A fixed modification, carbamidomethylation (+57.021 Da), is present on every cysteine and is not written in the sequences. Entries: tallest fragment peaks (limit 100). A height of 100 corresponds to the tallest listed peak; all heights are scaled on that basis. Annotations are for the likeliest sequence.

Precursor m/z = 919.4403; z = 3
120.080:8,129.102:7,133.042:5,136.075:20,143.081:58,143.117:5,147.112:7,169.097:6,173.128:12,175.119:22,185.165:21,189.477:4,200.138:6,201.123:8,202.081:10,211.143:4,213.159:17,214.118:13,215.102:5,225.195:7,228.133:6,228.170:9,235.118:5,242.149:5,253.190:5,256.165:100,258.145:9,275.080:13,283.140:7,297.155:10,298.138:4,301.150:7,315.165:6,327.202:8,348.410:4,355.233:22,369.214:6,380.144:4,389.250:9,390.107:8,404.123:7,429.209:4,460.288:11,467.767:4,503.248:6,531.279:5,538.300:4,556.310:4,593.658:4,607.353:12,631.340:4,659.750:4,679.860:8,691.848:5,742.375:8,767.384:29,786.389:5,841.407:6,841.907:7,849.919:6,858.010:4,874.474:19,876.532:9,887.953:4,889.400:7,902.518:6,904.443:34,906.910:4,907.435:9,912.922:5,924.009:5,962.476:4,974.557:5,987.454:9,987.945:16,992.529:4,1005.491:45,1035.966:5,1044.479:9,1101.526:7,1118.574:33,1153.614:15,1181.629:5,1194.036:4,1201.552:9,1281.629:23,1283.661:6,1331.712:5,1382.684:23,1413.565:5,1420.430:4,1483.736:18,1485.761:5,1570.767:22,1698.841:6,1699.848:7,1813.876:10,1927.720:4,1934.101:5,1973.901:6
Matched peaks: 175.119 -> y1 +R, 389.250 -> y3 +TL, 460.288 -> y4 +A, 607.353 -> y5 +F, 767.384 -> y6 +C, 904.443 -> y7 +H, 1005.491 -> y8 +T, 503.248 -> y8++, 1118.574 -> y9 +L, 1281.629 -> y10 +Y, 1382.684 -> y11 +T, 691.848 -> y11++, 1483.736 -> y12 +T, 742.375 -> y12++, 1570.767 -> y13 +S, 1698.841 -> y14 +Q, 849.919 -> y14++, 1813.876 -> y15 +D, 907.435 -> y15++, 1973.901 -> y16 +C, 987.454 -> y16++, 1044.479 -> y17++ +N, 1201.552 -> y20++ +NSL, 143.081 -> b1 +[Carbamyl]-V, 256.165 -> b2 +L, 355.233 -> b3 +V, 556.310 -> b5 +NS, 841.407 -> y14-NH3++, 1035.966 -> y17-NH3++, 538.300 -> b5-H2O, 228.170 -> a2, 173.128 -> int. SL-CO, 185.165 -> int. LV-CO, 200.138 -> int. LN-CO, 201.123 -> int. SL, 202.081 -> int. NS, 213.159 -> int. LV, 214.118 -> int. VN, 228.133 -> int. LN, 275.080 -> int. NC, 283.140 -> int. VNS-H2O, 297.155 -> int. NSL-H2O, 301.150 -> int. VNS, 315.165 -> int. NSL, 327.202 -> int. LVN, 390.107 -> int. NCD, 404.123 -> int. CDQ, 429.209 -> int. NSLN, 120.080 -> immonium F, 133.042 -> immonium C(cam), 136.075 -> immonium Y, 841.907 -> y14-NH3++ iso1, 1699.848 -> y14 iso1
Sequence: [Carbamyl]-VLVNSLNCDQSTTYLTHCFATLR, 99%
Modifications: carbamylation on the N-terminus | Molecular formula: C117H186N34O39S2 | Theoretical neutral mass: 2755.3058 Da | Matched intensity: 74% | Neutral mass: 2755.299 Da | Order taken from the database: N4-S5, T21-L22

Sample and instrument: Organism of origin: Homo sapiens. Experimental condition: clinical group: histologically normal; time: adult; material: monocytes; extract: basic reversed-phase peptide fractionation; method: basic reversed-phase fractionation, LTQ Orbitrap Elite; fraction: 05. Enzyme: trypsin. Fragmentation used: HCD.